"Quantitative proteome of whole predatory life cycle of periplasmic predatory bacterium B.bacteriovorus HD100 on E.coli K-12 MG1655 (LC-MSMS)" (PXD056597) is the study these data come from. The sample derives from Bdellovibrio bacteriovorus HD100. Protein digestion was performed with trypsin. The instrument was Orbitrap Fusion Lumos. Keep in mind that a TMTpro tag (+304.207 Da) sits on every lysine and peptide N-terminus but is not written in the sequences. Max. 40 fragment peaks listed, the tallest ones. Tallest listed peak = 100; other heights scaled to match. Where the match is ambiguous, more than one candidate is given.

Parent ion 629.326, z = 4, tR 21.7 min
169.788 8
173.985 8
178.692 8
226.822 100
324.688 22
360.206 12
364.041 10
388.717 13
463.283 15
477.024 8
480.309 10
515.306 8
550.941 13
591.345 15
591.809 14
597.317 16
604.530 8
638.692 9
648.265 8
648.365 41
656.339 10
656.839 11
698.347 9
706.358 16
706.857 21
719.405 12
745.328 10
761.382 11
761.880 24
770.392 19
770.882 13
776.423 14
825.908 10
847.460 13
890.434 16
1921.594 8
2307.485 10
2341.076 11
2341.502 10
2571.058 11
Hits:
1) SAQGAGAQQTQGGGQRPDSRPR | fairly high, 90%
Chemical formula: C94[13C]7H169N37[15N]2O36; Theoretical neutral mass: 2513.2768 Da; Explained intensity: 39%; Backbone bonds with an ion: 10 of 21; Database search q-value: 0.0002; From protein: ATP-dependent RNA helicase (rhlB, Q6MHS8); Position in protein: 463-484; Organism: Bdellovibrio bacteriovorus; Residues the ladder does not order: S1-A2, T10-Q11, G12-D18, S19-R22
Peak identities:
m/z 463.283: b2
m/z 515.306: y4
m/z 591.345: b3
m/z 591.809: y11 2+
m/z 648.365: b4
m/z 706.358: y13 2+
m/z 706.857: y13 2+ isotope
m/z 719.405: b5
m/z 761.382: y14-H2O 2+
m/z 761.880: y14-NH3 2+
m/z 770.392: y14 2+
m/z 776.423: b6
m/z 825.908: y15-NH3 2+
m/z 847.460: b7